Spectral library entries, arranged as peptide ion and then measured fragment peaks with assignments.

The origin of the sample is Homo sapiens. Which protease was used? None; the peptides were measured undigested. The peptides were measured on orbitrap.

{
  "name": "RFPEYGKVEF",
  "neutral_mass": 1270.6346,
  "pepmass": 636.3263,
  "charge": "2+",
  "ions": {"102.055": [1, "immonium E"], "110.071": 3, "112.086": [3, "immonium R-NH3"], "120.081": [11, "immonium F"], "129.102": 27, "136.076": [18, "immonium Y"], "142.122": 1, "157.108": 2, "165.053": 3, "166.086": [6, "y1"], "182.081": 5, "186.124": 7, "187.143": 4, "195.113": 5, "201.123": 4, "213.159": 2, "215.139": 1, "218.414": 3, "223.105": 1, "229.119": 7, "231.111": 3, "237.123": 1, "265.118": 1, "277.118": [15, "y2-H2O"], "304.075": 1, "304.174": [4, "b2"], "373.184": 8, "439.728": [1, "b7^2"], "475.265": 1, "530.271": [9, "b4"], "537.230": [1, "internal-FPEY"], "546.241": 1, "553.788": [8, "b9^2"], "554.280": 4, "579.287": 2, "618.764": 1, "665.330": 2, "693.337": [10, "b5"], "722.353": 2, "736.318": 1, "742.360": 1, "750.358": [25, "b6"], "767.383": 16, "861.419": [2, "b7-NH3"], "878.451": [23, "b7"], "899.383": 8, "900.397": 2, "949.528": [7, "a8"], "950.517": 2, "959.504": [22, "b8-H2O"], "977.507": [25, "b8"], "989.480": 1, "1108.503": 21, "1115.463": 1, "1124.573": 4, "1141.448": 1, "1165.478": 3, "1212.530": 2, "1254.545": 11, "1271.576": 100}
}
Reliability: firm